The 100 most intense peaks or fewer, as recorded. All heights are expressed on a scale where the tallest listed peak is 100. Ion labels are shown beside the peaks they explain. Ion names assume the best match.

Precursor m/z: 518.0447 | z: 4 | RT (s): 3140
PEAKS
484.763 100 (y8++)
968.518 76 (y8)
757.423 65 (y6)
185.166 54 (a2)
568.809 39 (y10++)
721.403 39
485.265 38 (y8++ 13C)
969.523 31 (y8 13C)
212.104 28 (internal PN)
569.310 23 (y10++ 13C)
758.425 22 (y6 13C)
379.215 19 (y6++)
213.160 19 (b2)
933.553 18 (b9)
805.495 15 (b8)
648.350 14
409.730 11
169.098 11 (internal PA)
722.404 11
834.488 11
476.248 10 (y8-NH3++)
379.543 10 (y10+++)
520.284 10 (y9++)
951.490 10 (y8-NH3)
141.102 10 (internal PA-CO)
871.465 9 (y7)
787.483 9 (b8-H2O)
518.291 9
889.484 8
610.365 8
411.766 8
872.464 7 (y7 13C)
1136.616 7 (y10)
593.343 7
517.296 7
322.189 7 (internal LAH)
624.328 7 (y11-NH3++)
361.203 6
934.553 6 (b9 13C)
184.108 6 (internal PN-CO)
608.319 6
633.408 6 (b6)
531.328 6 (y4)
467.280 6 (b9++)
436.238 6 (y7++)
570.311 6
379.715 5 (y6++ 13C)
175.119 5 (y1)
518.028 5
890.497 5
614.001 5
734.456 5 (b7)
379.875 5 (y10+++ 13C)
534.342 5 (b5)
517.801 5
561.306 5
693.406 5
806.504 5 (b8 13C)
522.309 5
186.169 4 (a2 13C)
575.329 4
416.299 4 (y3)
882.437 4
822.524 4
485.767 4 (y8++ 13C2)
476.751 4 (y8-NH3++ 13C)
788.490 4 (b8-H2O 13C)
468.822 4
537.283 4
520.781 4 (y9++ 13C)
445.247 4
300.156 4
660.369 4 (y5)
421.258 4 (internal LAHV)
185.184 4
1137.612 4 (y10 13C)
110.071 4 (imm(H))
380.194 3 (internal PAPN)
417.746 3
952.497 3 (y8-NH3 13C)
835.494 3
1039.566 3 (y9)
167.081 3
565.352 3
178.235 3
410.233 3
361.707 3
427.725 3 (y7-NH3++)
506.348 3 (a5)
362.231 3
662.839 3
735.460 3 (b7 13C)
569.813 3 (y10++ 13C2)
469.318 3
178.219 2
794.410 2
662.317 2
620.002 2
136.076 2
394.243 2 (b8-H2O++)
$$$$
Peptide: VILAHVTAQPAPNPEDLKR - 0.99
Mods: none
Precursor mass error: +3.3 ppm
Share of listed intensity explained: 75%
Bonds covered: 14 of 18
Taxon: Bos taurus
Observed mass: 2068.150 Da
Cleavage: one end was not made by the enzyme

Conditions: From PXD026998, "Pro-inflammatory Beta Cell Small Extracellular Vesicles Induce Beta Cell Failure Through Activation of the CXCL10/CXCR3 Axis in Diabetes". The sample comes from Mus musculus. Sample conditions: strain: MIN6; material: small extracellular vesicles from beta cells; treatment: pro-inflammatory cytokines. Proteins were subjected to digestion with trypsin. Fragmentation by HCD; spectra measured on Orbitrap Fusion Lumos.